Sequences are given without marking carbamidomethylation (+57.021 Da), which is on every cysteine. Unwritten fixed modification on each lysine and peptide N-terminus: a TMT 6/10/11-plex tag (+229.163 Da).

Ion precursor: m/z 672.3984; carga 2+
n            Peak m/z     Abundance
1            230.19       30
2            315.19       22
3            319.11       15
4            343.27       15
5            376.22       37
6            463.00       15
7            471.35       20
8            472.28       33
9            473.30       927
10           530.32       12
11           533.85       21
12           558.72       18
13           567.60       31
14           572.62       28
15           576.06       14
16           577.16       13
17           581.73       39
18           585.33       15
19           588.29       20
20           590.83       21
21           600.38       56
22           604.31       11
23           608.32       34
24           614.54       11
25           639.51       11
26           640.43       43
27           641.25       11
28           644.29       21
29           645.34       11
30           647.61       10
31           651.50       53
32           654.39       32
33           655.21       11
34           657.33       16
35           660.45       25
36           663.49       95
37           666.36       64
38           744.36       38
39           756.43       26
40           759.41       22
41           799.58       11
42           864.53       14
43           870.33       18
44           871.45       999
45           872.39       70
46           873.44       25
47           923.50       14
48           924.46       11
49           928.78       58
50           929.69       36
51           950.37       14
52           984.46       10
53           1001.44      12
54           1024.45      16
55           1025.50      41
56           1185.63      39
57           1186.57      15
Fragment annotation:
871.45  b(6)
473.30  y(2)
663.49  prec-18^2+
872.39  b(6) M+1
600.38  b(3)
640.43  b(4)-17
744.36  y(5)
376.22  y(1)
756.43  b(5)
315.19  a(1)
471.35  b(2)
588.29  y(3)
657.33  b(4)
641.25  b(4)-17 M+1
Assignment: LQEGVDPK
Match probability: 99%
Modified residues: only the fixed ones | Formula: C54[13C]8H104N12[15N]2O18 | Calculated mass: 1342.7862 Da | Cleavages seen: 6 of 7 | Protein match: Trifunctional enzyme subunit alpha, mitochondrial (Hadha, Q64428) | Position in protein: 562-569 | Specificity: one end was not made by the enzyme | Stretches of unproven order: L1-Q2

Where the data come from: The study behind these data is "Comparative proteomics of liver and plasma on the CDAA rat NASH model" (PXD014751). Taxon: Rattus norvegicus. Sample conditions: strain: Han Wistar (RjHan:WI); time: 12 weeks on diet; diet: CDAA and CSAA animals mixed in one TMT plex. The sample was digested using trypsin. Instrument = Orbitrap Fusion Lumos; fragmentation = CID. MS2 resolution: low (0.5 m/z tolerance).